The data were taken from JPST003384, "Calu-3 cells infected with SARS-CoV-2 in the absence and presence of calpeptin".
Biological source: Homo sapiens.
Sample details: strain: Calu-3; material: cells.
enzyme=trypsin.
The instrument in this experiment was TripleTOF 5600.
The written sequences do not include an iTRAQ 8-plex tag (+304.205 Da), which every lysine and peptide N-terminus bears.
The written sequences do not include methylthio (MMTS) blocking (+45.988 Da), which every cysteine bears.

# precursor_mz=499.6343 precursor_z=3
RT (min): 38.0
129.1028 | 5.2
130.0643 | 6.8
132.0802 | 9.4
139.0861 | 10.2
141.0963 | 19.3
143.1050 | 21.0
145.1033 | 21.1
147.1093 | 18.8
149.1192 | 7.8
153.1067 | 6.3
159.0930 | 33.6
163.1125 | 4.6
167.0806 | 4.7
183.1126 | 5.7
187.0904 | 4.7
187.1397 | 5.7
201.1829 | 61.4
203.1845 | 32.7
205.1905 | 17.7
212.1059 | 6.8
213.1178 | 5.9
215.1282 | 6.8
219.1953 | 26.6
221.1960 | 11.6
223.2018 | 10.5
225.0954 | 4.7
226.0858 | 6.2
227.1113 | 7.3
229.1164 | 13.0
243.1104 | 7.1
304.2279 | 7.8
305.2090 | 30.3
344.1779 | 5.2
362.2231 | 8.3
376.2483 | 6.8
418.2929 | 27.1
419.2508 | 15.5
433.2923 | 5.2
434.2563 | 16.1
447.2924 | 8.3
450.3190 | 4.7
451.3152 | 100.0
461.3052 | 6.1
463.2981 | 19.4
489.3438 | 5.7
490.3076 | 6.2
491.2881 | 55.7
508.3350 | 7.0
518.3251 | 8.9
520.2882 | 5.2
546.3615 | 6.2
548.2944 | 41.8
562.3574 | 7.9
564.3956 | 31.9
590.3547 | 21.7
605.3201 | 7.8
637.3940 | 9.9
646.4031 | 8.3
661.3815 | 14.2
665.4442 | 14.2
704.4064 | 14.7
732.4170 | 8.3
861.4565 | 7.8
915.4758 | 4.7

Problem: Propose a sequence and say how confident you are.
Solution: WVNQTLK
Confidence in the match: highly likely

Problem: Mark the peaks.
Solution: 451.3152 y1 +K, 564.3956 y2 +L, 665.4442 y3 +T, 491.2881 b1 +W, 590.3547 b2 +V, 463.2981 a1, 562.3574 a2, 159.0930 Imm-W, 305.2090 tag ion

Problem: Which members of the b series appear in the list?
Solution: b1 and b2.

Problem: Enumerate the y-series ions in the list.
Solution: y1, y2 and y3.

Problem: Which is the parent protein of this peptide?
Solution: Plastin-1 (PLS1, Q14651), residues 525 to 531.

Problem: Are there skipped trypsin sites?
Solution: It has none.